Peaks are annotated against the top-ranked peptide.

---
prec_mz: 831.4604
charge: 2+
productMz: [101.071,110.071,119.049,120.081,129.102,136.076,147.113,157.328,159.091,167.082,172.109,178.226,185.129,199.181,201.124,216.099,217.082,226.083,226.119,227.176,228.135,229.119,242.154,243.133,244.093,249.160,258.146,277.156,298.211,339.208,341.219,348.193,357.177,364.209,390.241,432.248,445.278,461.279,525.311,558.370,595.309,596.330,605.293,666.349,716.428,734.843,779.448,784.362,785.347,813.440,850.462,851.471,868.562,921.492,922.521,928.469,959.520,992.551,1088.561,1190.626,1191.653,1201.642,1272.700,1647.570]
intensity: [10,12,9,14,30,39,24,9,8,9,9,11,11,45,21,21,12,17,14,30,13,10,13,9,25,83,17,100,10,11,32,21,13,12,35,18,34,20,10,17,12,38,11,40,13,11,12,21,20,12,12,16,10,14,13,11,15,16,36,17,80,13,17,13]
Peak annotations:
147.113 → y1
445.278 → y4
558.370 → y5
959.520 → y9
1088.561 → y10
1201.642 → y11
1272.700 → y12
277.156 → b2
390.241 → b3
461.279 → b4
129.102 → y1-H2O
258.146 → y2-NH3
249.160 → a2
298.211 → int(LAI)
348.193 → int(YLA)
357.177 → int(NEL)
101.071 → immonium Q
136.076 → immonium Y
Candidates:
- IYLAIESANELAVQK - 0.99
Mods: none
Monoisotopic mass: 1660.9036 Da
Mass error: +1.6 ppm
Intensity explained: 40%
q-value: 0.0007
Organism: Homo sapiens
Measured neutral mass: 1660.906 Da

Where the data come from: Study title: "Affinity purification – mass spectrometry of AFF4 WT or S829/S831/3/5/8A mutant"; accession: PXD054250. The sample under study is from Homo sapiens. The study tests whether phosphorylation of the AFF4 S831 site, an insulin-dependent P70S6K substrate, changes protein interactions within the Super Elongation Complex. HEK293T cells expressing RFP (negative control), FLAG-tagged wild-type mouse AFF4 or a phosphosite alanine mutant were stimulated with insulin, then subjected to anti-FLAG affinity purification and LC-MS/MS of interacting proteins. Experimental condition: strain: HEK293T; material: cells; treatment: insulin; dose: 100 nM; time: 30 min; extract: anti-FLAG immunoprecipitation. The protein sample was treated with trypsin for digestion. Run on Orbitrap Fusion Lumos. Processing: isotope clusters collapsed and converted to charge 1; other peaks left as measured.